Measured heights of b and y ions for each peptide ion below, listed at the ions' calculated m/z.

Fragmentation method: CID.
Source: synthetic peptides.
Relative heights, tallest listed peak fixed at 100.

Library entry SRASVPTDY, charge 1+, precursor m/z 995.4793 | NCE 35
402.210	1	b4
495.209	8	y4
501.278	4	b5
699.378	1	b7
814.405	100	b8

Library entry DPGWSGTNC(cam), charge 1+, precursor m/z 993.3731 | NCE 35
394.139	12	y3
538.193	71	y5
543.220	40	b5
600.241	32	b6
701.289	96	b7
724.272	22	y6
781.293	75	y7
815.332	100	b8
878.346	48	y8

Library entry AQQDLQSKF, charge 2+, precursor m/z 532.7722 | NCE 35
166.086	14	y1
200.103	33	b2
294.181	15	y2
328.162	12	b3
381.213	46	y3
433.224	13	y7++
443.188	11	b4
450.233	19	b8++
497.254	9	y8++
509.272	35	y4
556.273	35	b5
622.356	15	y5
684.331	47	b6
737.383	35	y6
771.363	24	b7
865.441	100	y7
899.458	23	b8

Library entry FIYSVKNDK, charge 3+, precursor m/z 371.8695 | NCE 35
261.160	8	b2
262.140	1	y2
345.693	2	y6++
427.224	100	y7++
483.766	24	y8++
603.346	1	y5
690.378	1	y6

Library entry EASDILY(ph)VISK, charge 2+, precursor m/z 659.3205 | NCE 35
201.087	1	b2
234.145	9	y2
288.119	1	b3
347.229	6	y3
403.146	4	b4
446.297	20	y4
458.251	3	y7++
516.230	14	b5
559.281	10	y9++
594.799	3	y10++
629.314	9	b6
689.327	68	y5
802.411	100	y6
872.344	3	b7
915.495	18	y7
971.412	3	b8
1030.522	7	y8
1084.496	7	b9
1117.554	8	y9
1171.528	5	b10
1188.591	1	y10

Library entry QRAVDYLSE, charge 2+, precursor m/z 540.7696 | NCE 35
235.092	44	y2
285.167	4	b2
348.177	8	y3
356.204	2	b3
367.185	3	b6++
423.727	19	b7++
455.272	13	b4
467.243	54	b8++
476.740	5	y8++
511.240	15	y4
570.299	14	b5
626.267	7	y5
725.335	1	y6
733.363	20	b6
796.372	3	y7
846.447	100	b7
933.479	26	b8